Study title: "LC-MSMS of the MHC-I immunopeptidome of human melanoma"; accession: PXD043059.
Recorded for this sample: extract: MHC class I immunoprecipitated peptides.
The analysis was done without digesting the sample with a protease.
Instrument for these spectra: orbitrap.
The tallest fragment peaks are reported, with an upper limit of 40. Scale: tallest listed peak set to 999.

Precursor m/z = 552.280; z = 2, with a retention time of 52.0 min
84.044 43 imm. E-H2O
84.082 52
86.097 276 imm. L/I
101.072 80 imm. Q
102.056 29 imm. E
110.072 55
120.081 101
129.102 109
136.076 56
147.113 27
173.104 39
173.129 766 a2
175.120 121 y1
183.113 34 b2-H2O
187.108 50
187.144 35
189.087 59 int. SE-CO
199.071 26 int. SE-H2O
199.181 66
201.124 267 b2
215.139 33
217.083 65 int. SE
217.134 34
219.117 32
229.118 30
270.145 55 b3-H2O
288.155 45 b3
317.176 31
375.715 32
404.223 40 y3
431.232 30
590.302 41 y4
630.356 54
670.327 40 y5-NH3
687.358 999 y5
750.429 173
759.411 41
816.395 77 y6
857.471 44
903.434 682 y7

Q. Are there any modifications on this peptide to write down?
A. No modifications to list.

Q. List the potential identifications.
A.
  SISEPWTQR 99%

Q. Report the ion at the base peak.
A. For m/z 687.358, the assignment is y5: the last 5 residues (PWTQR), charge 1+.

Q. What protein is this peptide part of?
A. A-kinase anchor protein 11 (AKAP11, Q9UKA4), residues 271 to 279.

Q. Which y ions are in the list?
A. y1, y3, y4, y5, y6 and y7.

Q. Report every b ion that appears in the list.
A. b2 and b3.